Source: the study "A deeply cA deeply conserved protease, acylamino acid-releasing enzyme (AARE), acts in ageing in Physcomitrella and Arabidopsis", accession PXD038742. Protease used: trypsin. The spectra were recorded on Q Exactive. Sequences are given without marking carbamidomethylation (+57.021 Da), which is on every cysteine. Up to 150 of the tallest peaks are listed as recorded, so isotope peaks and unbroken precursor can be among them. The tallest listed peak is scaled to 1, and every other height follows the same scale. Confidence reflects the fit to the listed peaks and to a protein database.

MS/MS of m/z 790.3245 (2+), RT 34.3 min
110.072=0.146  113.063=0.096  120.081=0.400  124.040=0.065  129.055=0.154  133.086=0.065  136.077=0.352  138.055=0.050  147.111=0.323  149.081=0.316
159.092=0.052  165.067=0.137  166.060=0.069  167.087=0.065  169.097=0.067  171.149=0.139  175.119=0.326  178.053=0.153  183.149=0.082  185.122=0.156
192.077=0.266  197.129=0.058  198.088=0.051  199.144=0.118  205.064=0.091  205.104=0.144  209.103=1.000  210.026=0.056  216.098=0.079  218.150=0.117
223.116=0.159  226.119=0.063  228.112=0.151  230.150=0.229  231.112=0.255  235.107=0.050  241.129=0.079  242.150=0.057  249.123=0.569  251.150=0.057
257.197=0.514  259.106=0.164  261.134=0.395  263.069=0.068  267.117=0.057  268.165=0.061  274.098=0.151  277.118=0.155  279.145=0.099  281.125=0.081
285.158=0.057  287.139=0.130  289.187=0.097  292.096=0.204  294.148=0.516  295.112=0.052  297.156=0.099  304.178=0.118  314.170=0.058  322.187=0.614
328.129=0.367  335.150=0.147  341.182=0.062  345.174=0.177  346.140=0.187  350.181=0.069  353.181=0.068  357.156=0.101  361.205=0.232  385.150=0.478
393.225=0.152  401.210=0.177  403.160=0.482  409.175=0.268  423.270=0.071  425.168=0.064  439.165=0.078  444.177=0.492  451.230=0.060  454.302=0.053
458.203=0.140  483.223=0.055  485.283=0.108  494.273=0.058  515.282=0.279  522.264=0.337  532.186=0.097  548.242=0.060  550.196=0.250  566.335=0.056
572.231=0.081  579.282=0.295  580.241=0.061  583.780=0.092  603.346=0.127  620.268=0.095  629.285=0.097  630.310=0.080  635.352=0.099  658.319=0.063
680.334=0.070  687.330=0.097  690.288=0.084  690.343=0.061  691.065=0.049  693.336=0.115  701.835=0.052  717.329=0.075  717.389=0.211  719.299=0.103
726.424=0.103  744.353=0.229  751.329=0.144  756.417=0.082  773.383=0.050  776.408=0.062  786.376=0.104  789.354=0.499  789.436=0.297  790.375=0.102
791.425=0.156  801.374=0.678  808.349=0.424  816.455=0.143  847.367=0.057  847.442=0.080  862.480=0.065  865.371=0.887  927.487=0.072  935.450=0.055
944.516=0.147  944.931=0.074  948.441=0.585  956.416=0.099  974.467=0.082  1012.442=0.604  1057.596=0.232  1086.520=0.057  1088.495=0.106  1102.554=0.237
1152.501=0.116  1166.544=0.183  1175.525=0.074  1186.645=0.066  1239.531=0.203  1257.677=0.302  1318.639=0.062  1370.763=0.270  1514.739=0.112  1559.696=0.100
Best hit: EFSGM[Oxidation]FGGGDGLDM[Oxidation]K (prob. 99%)
Chemical formula: C66H98N16O25S2
Monoisotopic mass: 1578.6330 Da
Mass error: +0.9 ppm
Share of listed intensity explained: 35%
Backbone bonds with an ion: 11 of 14
Residues whose order the peaks leave open: E1-F2, S3-G4, G9-D10
Annotated peaks: [(120.08, "imm. F"), (147.11, "y1"), (230.15, "y2-CH4SO"), (249.12, "a2"), (259.11, "b2-H2O"), (277.12, "b2"), (292.10, "internal SGM[Oxidation]"), (294.15, "y2"), (345.17, "y3-CH4SO"), (346.14, "b3-H2O"), (403.16, "b4-H2O"), (409.18, "y3"), (439.17, "internal FSGM[Oxidation]"), (515.28, "y5-CH4SO"), (522.26, "y4"), (548.24, "y11-CH4SO++"), (550.20, "b5-H2O"), (579.28, "y5"), (580.24, "y11++"), (630.31, "y6-CH4SO"), (687.33, "y7-CH4SO"), (744.35, "y8-CH4SO"), (751.33, "y7"), (801.37, "y9-CH4SO"), (808.35, "y8"), (847.37, "y9-H2O"), (865.37, "y9"), (948.44, "y10-CH4SO"), (1012.44, "y10"), (1152.50, "y12-CH4SO"), (1239.53, "y13-CH4SO")]
Probably mixed in: AHLAEIQVNGGSIAAK (2+), giving b2 209.10, y2 218.15, y3 289.19, b3 322.19, b4 393.23, y7 603.35, b6 635.35, y8 717.39, y9 816.46, b8 862.48, y10 944.52, y11 1057.60, y12 1186.65, y13 1257.68, y14 1370.76